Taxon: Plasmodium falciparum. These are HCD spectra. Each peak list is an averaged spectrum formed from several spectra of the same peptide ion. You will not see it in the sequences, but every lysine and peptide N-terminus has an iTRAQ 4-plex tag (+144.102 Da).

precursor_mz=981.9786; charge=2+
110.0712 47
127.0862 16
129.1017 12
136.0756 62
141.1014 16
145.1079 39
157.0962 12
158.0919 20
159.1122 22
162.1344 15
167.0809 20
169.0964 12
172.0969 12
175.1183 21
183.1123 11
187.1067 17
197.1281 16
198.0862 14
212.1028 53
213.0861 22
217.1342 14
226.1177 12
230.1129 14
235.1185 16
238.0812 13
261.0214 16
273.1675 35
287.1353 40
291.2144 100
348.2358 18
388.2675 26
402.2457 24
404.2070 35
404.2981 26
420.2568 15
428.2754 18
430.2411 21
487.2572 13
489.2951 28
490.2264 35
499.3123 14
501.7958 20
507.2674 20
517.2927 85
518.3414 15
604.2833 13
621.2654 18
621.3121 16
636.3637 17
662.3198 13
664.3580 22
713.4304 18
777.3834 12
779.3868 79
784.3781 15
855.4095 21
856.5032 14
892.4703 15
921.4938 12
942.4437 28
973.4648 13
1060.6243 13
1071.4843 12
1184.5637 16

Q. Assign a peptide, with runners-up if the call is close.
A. QMLFDLESAYNAFNR
Estimated probability: 0.99

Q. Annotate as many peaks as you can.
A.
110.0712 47 unknown
127.0862 16 unknown
129.1017 12 unknown
136.0756 62 imm(Y)
141.1014 16 unknown
145.1079 39 intact tag
157.0962 12 unknown
158.0919 20 y1-NH3
159.1122 22 unknown
162.1344 15 unknown
167.0809 20 unknown
169.0964 12 unknown
172.0969 12 unknown
175.1183 21 y1
183.1123 11 unknown
187.1067 17 unknown
197.1281 16 unknown
198.0862 14 unknown
212.1028 53 unknown
213.0861 22 unknown
217.1342 14 unknown
226.1177 12 unknown
230.1129 14 unknown
235.1185 16 unknown
238.0812 13 unknown
261.0214 16 unknown
273.1675 35 b1
287.1353 40 unknown
291.2144 100 unknown
348.2358 18 unknown
388.2675 26 unknown
402.2457 24 unknown
404.2070 35 b2
404.2981 26 unknown
420.2568 15 unknown
428.2754 18 unknown
430.2411 21 unknown
487.2572 13 unknown
489.2951 28 a3
490.2264 35 unknown
499.3123 14 unknown
501.7958 20 unknown
507.2674 20 y4
517.2927 85 b3
518.3414 15 unknown
604.2833 13 y5-NH3
621.2654 18 unknown
621.3121 16 y5
636.3637 17 a4
662.3198 13 unknown
664.3580 22 b4
713.4304 18 unknown
777.3834 12 unknown
779.3868 79 b5
784.3781 15 y6
855.4095 21 y7
856.5032 14 unknown
892.4703 15 b6
921.4938 12 unknown
942.4437 28 y8
973.4648 13 precursor-NH3²⁺
1060.6243 13 unknown
1071.4843 12 y9
1184.5637 16 y10

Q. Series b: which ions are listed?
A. b1, b2, b3, b4, b5 and b6.

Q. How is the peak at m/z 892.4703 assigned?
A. m/z 892.4703 is b6: the first 6 residues (QMLFDL), charge 1+.

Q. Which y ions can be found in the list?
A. y1, y4, y5, y6, y7, y8, y9 and y10.